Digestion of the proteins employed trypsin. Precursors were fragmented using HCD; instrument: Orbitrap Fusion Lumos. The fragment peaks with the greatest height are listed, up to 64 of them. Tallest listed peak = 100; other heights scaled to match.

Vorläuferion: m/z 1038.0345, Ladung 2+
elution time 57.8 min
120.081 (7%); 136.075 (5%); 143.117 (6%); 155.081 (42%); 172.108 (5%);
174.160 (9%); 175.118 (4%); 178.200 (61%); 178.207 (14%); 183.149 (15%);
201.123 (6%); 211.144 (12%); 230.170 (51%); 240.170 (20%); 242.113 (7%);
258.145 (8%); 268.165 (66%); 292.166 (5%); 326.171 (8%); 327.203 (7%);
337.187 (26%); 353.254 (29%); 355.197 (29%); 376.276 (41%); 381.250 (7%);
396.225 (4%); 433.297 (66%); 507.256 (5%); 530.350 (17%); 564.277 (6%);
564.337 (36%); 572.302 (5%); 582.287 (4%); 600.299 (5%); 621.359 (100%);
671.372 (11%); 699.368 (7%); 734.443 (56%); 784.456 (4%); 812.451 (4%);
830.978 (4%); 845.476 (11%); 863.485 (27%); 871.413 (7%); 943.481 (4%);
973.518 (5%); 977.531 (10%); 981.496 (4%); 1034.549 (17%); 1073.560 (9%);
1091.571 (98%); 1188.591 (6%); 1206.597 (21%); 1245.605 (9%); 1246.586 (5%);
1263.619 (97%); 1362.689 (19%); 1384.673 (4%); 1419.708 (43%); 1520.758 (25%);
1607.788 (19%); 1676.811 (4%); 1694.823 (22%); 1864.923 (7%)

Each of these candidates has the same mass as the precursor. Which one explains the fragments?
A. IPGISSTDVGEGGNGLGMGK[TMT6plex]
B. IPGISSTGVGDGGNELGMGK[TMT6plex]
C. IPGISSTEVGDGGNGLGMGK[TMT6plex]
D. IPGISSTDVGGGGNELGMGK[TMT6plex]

Answer: B
For the b and y ions, the match counts are 14 for A, 22 for B, 14 for C and 18 for D.

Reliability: 0.99
Fragment ions: 155.081: internal PG; 183.149: a2; 201.123: internal IS; 211.144: b2; 230.170: whole tag; 240.170: a3; 258.145: internal GIS; 268.165: b3; 353.254: a4; 355.197: internal PGIS; 376.276: y1; 381.250: b4; 433.297: y2; 564.337: y3; 621.359: y4; 734.443: y5; 784.456: a9; 812.451: b9; 845.476: y6-H2O; 863.485: y6; 977.531: y7; 981.496: y19++; 1034.549: y8; 1073.560: y9-H2O; 1091.571: y9; 1188.591: y10-H2O; 1206.597: y10; 1245.605: y11-H2O; 1246.586: y11-NH3; 1263.619: y11; 1362.689: y12; 1419.708: y13; 1520.758: y14; 1607.788: y15; 1676.811: y16-H2O; 1694.823: y16; 1864.923: y18